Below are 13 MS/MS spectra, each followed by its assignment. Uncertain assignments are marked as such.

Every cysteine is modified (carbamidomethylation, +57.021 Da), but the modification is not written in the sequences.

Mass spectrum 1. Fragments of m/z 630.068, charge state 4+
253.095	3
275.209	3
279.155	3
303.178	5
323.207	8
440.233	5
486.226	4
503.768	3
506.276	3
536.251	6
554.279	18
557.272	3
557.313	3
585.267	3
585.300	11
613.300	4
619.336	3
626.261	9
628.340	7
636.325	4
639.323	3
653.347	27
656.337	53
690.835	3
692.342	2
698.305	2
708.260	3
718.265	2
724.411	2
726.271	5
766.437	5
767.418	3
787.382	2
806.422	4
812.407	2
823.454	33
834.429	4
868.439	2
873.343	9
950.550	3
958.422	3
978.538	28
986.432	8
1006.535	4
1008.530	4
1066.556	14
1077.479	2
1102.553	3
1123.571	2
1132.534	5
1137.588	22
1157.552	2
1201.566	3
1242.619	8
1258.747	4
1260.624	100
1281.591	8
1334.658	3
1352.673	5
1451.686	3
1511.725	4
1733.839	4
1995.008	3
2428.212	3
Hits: {"VDRDVAPGT[-18.0106]LCDVAGWGIVNHAGR": "85%", "other": "15%"}
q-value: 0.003
Ion assignments: [(303.178, "y3"), (440.233, "y4"), (554.279, "y5"), (653.347, "y6"), (766.437, "y7"), (823.454, "y8"), (1066.556, "y10"), (1137.588, "y11"), (1511.725, "y14"), (486.226, "b4"), (585.300, "b5"), (656.337, "b6"), (1006.535, "b10"), (503.768, "b10 2+"), (1281.591, "b12"), (690.835, "b13 2+"), (1451.686, "b14"), (636.325, "y6-NH3"), (806.422, "y8-NH3"), (1334.658, "y13-NH3"), (628.340, "a6"), (978.538, "a10"), (626.261, "internal-PGT[-18.0106]LCD")]

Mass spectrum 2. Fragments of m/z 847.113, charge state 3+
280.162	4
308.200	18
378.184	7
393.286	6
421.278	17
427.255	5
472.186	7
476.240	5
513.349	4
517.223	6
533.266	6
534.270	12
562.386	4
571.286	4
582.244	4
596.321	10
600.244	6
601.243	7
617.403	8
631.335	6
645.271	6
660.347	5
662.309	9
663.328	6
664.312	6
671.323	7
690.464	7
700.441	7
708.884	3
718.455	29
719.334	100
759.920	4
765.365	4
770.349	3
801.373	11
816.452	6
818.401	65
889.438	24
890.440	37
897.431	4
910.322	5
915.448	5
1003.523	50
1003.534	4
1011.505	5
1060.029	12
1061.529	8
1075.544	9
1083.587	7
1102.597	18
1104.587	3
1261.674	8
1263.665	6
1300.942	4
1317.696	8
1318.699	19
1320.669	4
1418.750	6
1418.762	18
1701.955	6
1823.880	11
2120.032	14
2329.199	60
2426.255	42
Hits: none found

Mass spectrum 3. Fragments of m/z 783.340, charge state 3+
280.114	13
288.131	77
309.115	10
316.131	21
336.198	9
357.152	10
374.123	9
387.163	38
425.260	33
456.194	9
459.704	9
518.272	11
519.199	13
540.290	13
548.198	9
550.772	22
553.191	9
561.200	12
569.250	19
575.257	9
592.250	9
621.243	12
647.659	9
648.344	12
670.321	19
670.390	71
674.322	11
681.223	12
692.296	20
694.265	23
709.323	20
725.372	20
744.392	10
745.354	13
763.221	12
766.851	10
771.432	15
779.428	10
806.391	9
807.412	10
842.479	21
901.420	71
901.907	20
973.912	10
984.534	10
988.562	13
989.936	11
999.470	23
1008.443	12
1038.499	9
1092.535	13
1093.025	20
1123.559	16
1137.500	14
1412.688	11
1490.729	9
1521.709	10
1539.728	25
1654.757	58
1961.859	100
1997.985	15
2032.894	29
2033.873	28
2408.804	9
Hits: {"N[-17.0265]AFACFDEEASGFIHEDHLR": "35%", "other": "65%"}
Ion assignments: [(425.260, "y3"), (540.290, "y4"), (806.391, "y6"), (1123.559, "y9"), (1539.728, "y13"), (1654.757, "y14"), (901.420, "y15 2+"), (1961.859, "y16"), (2032.894, "y17"), (316.131, "b3"), (387.163, "b4"), (694.265, "b6"), (1521.709, "y13-H2O"), (1008.443, "y17-NH3 2+"), (288.131, "a3"), (374.123, "internal-DEE"), (519.199, "internal-HEDH")]

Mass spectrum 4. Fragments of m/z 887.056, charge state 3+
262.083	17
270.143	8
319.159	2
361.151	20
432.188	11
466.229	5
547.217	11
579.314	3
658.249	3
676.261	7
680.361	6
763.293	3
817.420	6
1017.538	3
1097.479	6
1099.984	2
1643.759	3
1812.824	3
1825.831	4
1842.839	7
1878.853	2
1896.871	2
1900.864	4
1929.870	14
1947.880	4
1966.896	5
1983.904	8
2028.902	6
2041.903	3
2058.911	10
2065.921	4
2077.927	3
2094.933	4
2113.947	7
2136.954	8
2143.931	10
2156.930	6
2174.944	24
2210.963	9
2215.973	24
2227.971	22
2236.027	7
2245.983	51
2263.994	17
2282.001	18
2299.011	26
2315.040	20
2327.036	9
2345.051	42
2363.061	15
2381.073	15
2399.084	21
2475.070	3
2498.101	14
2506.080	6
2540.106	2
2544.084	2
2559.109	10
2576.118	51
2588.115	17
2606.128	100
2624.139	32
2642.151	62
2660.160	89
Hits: {"TCVADESAENCDK[+162.0528]SLHTLFGDK": "85%", "other": "15%"}
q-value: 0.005
Ion assignments: [(319.159, "y3"), (466.229, "y4"), (579.314, "y5"), (680.361, "y6"), (817.420, "y7"), (1017.538, "y9"), (1825.831, "y14"), (1896.871, "y15"), (1983.904, "y16"), (2227.971, "y18"), (2299.011, "y19"), (262.083, "b2"), (361.151, "b3"), (432.188, "b4"), (547.217, "b5"), (676.261, "b6"), (763.293, "b7"), (1097.479, "b18 2+"), (1878.853, "y15-H2O"), (1966.896, "y16-NH3"), (2094.933, "y17-H2O"), (2210.963, "y18-NH3"), (2282.001, "y19-NH3"), (2381.073, "y20-NH3"), (2540.106, "y21-H2O"), (658.249, "b6-H2O")]

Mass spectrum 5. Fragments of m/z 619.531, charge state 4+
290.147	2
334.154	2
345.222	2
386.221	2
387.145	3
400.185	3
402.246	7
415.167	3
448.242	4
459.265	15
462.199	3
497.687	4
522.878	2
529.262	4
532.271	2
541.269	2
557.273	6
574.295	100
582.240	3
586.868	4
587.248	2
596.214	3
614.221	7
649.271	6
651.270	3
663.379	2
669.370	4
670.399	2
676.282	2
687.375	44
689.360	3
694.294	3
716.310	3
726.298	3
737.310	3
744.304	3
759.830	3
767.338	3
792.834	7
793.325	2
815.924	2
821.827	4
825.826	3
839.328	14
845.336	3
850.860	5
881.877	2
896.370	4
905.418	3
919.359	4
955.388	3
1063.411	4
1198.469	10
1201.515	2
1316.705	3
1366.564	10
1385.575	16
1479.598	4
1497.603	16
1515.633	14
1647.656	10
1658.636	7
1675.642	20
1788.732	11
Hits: {"HTDEMFWNHVSMCILN[+0.9840]GGGIR": "99%"}
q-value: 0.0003
Ion assignments: [(345.222, "y3"), (402.246, "y4"), (459.265, "y5"), (574.295, "y6"), (687.375, "y7"), (614.221, "b5"), (1198.469, "b9"), (649.271, "b10 2+"), (462.199, "b11 3+"), (1515.633, "b12"), (1675.642, "b13"), (1788.732, "b14"), (557.273, "y6-NH3"), (596.214, "b5-H2O"), (1366.564, "b11-H2O"), (1497.603, "b12-H2O"), (1658.636, "b13-NH3"), (1647.656, "a13"), (334.154, "internal-FW")]

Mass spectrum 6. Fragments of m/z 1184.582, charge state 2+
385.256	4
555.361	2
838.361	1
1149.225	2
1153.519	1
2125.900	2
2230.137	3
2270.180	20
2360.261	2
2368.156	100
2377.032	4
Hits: {"VVKS[+79.9663]TQDLSDVSMDEVGIPLR": "35%", "VVKST[+79.9663]QDLSDVSMDEVGIPLR": "15%", "other": "50%"}
The doubt is over which residue is modified.
Ion assignments (best match): [(385.256, "y3"), (555.361, "y5"), (838.361, "b7"), (1153.519, "b10"), (2368.156, "precursor")]

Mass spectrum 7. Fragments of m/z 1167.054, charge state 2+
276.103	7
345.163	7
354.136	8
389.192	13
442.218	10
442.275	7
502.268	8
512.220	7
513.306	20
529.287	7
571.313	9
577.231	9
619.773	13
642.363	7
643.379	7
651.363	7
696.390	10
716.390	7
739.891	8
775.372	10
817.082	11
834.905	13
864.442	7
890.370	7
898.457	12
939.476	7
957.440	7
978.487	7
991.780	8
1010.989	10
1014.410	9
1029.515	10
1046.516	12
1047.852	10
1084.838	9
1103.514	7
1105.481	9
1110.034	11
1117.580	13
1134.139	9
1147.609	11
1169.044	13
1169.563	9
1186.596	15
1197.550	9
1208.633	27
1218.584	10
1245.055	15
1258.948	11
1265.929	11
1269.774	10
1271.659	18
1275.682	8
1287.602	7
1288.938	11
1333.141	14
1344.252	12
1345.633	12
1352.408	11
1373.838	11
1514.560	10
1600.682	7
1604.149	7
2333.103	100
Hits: {"MGSLLAATTEAPGEYFFSDGIR": "35%", "other": "65%"}
Ion assignments: [(1287.602, "y11"), (1029.515, "y19 2+"), (276.103, "b3"), (389.192, "b4"), (502.268, "b5"), (1046.516, "b11"), (2333.103, "precursor")]

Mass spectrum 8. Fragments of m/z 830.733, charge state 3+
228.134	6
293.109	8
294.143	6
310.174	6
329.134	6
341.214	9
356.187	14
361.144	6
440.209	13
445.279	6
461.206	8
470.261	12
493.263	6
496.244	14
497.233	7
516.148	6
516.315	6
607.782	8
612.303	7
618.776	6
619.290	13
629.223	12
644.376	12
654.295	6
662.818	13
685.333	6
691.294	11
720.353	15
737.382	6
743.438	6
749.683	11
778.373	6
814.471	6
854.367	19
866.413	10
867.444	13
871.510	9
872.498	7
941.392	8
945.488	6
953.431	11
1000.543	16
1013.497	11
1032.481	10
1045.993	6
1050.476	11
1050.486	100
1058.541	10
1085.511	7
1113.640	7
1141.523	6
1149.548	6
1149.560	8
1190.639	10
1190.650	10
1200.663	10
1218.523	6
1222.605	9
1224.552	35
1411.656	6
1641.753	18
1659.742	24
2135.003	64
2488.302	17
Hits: {"NLQPDTSYTVTVVPVYTEGDGGR with a sodium ion in place of a proton (+21.982 Da); the site is not settled": "40%", "other": "60%"}
Ion assignments: [(461.206, "y5"), (854.367, "y8"), (953.431, "y9"), (1050.486, "y10"), (1149.548, "y11"), (2135.003, "y20"), (228.134, "b2"), (356.187, "b3"), (691.294, "b6"), (941.392, "b8"), (1141.523, "b10"), (1032.481, "y10-H2O"), (1224.552, "b11-H2O")]

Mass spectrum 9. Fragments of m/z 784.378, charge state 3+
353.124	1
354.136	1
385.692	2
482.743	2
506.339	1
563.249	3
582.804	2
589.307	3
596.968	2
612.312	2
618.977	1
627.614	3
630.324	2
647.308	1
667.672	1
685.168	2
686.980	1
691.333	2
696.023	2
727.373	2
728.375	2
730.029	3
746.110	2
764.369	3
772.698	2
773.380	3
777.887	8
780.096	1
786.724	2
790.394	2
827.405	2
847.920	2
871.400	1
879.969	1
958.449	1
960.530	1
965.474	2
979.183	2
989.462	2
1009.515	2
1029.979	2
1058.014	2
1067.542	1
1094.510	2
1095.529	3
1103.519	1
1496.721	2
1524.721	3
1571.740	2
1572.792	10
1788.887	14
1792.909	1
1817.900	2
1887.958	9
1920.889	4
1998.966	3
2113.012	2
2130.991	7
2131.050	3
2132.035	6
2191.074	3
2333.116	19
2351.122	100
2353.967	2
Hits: {"YGN[+0.9840]QVSEHTLGTVHTHSAHFK": "75%", "YGNQ[+0.9840]VSEHTLGTVHTHSAHFK": "20%"}
The doubt is over which residue is modified.
Ion assignments (best match): [(589.307, "y5"), (827.405, "y7"), (482.743, "y8 2+"), (582.804, "y10 2+"), (1572.792, "y14"), (1788.887, "y16"), (1887.958, "y17"), (2131.050, "y19"), (730.029, "y20 3+"), (563.249, "b5"), (1524.721, "b14"), (1920.889, "b18"), (777.887, "y14-H2O 2+"), (1998.966, "y18-NH3"), (2113.012, "y19-H2O"), (1094.510, "b20-NH3 2+"), (1496.721, "a14"), (2351.122, "precursor")]

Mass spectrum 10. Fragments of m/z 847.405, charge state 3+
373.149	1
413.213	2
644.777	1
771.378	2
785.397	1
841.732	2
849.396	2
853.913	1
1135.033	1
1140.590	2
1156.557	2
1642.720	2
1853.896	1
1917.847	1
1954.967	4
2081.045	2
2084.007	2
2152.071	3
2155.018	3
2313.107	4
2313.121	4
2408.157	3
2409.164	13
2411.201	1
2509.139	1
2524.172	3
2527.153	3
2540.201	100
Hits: no reliable match

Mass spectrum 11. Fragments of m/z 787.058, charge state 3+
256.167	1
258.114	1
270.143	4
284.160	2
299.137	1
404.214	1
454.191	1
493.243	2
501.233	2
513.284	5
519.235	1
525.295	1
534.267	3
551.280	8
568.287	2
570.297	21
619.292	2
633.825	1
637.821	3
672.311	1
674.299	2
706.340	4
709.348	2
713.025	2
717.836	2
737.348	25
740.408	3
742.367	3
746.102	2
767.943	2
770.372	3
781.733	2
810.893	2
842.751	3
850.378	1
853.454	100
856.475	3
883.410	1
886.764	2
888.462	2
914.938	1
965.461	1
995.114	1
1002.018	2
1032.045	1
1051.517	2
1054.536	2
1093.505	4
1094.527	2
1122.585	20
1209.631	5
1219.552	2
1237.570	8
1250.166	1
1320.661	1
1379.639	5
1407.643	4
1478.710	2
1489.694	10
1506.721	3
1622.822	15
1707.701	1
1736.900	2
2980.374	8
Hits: {"GEP[+15.9949]GPP[+15.9949]GLP[+15.9949]GSVGSP[+15.9949]GVP[+15.9949]GIGPP[+15.9949]GAR": "35%", "other": "65%"}
Ion assignments: [(513.284, "y5"), (570.297, "y6"), (740.408, "y8"), (853.454, "y9"), (1122.585, "y12"), (1209.631, "y13"), (633.825, "y14 2+"), (1622.822, "y18"), (1002.018, "y22 2+"), (454.191, "b5"), (737.348, "b8"), (850.378, "b9"), (1093.505, "b12"), (1237.570, "b14"), (1407.643, "b16"), (1506.721, "b17"), (888.462, "y20-NH3 2+"), (1219.552, "b14-H2O"), (709.348, "a8"), (1379.639, "a16"), (1478.710, "a17"), (270.143, "internal-P[+15.9949]GV"), (284.160, "internal-P[+15.9949]GL"), (501.233, "internal-P[+15.9949]GSVGS"), (551.280, "internal-P[+15.9949]GPP[+15.9949]GL")]

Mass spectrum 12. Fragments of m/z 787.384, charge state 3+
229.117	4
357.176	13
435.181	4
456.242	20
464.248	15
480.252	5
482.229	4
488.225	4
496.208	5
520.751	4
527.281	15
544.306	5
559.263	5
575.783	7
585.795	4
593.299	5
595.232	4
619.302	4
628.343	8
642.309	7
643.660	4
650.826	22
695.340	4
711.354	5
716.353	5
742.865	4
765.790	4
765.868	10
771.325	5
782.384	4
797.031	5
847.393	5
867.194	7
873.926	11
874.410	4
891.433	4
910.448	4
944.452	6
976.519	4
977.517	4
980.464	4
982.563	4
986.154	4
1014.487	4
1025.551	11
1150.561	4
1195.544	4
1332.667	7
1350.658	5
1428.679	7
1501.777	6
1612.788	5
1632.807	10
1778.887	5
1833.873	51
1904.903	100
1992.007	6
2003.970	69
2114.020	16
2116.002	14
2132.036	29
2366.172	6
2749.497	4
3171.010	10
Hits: {"DIQVASN[+0.9840]EILRDPCFHPGYK": "80%", "other": "20%"}
Ion assignments: [(464.248, "y4"), (695.340, "y11 2+"), (873.926, "y14 2+"), (1833.873, "y15"), (1904.903, "y16"), (2003.970, "y17"), (2132.036, "y18"), (229.117, "b2"), (357.176, "b3"), (456.242, "b4"), (527.281, "b5"), (1612.788, "b14"), (742.865, "y12-H2O 2+"), (944.452, "y16-NH3 2+"), (2114.020, "y18-H2O")]

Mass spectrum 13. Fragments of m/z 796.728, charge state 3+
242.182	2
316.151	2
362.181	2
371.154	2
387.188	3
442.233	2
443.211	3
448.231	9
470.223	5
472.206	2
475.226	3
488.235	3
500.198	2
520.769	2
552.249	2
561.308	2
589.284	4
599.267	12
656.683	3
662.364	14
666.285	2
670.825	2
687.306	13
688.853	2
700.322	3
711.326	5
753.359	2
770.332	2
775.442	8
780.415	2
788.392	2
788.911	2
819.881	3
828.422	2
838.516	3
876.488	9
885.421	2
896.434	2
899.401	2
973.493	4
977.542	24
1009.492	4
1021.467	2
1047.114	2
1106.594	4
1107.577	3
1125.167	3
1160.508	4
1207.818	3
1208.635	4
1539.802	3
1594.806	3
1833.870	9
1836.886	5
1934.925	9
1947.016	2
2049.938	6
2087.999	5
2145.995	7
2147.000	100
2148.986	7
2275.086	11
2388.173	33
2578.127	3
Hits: no confident match

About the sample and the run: Organism(s): Homo sapiens. The proteins underwent trypsin digestion. Mass spectrometer: timsTOF Pro. The software merged each recognised isotope cluster into one peak at charge 1.